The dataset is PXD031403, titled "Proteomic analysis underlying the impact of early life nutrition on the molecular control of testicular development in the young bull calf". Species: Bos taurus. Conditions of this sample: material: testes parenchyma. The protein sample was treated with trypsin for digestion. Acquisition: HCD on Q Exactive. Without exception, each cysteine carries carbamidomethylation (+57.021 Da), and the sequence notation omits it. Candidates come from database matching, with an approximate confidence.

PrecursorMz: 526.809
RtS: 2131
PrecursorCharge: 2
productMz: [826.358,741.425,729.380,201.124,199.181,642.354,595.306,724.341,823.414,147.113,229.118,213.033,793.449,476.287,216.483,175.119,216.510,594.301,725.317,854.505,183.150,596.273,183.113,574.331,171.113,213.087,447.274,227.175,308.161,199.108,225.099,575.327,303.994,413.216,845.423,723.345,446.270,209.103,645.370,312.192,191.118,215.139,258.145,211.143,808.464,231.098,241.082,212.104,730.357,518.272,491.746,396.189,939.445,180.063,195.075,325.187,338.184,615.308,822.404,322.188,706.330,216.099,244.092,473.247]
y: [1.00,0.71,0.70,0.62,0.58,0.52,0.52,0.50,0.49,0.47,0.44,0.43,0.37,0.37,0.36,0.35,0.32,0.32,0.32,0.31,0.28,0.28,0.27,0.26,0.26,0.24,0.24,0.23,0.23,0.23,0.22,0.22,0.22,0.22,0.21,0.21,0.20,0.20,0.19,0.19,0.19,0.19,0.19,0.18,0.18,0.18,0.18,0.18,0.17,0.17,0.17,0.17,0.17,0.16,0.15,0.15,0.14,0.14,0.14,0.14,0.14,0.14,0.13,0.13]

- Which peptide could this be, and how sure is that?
  TPIVTLSGHK - 99%

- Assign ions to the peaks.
  y1 147.11, y6 642.35, y7 741.43, y8 854.51, y9++ 476.29, b2 199.11, b3 312.19, a2 171.11

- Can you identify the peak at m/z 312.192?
  m/z 312.192, ion b3, the first 3 residues (TPI), charge 1+.

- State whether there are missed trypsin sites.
  None were missed.